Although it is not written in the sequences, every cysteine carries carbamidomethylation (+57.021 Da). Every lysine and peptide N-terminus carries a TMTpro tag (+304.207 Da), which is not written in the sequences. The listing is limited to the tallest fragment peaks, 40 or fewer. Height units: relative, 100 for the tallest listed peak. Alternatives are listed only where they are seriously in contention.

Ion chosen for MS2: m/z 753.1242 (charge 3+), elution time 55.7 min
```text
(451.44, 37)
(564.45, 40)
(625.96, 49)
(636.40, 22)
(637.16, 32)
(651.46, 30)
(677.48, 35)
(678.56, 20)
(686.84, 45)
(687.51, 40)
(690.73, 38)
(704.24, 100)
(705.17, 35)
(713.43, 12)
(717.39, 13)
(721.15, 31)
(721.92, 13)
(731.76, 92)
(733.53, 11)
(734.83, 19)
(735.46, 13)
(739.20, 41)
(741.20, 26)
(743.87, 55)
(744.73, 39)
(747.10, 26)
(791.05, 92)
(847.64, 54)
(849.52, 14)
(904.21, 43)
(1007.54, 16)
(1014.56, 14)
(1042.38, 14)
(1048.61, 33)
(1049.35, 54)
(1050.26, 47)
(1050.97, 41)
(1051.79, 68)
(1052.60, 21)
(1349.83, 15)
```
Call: SKPVTEGTGDIIK 99%
Mods: only the fixed ones; Monoisotopic mass: 2256.3511 Da; Mass error: -0.1 ppm; Intensity explained: 31%; Bonds covered: 7 of 12; Source protein: GRIP and coiled-coil domain-containing protein 2 (GCC2, Q8IWJ2); Taxon: Homo sapiens; Precursor neutral mass: 2256.351 Da
Peak labels: y1+ (451.44), y2+ (564.45), b6++ (625.96), y3+ (677.48), y3+ 13C (678.56), y11++ (717.39), b9++ (733.53), p-H2O+++ (747.10), b10++ (791.05), b11++ (847.64), y5+ (849.52), b12++ (904.21), y7+ (1007.54)

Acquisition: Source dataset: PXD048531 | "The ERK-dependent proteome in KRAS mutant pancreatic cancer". Sample species: Homo sapiens. Experimental condition: material: cultured cells; health: pancreatic ductal adenocarcinoma (KRAS mutant); extract: total peptides (global proteome); multiplexed conditions: SCH772984 1 uM vs vehicle (DMSO), 1 h and 24 h; fraction: 8. Proteins were digested with trypsin. Peptides were fragmented with CID and the spectra were recorded on Orbitrap Fusion Lumos. The fragment scans are low resolution (about ±0.5 m/z).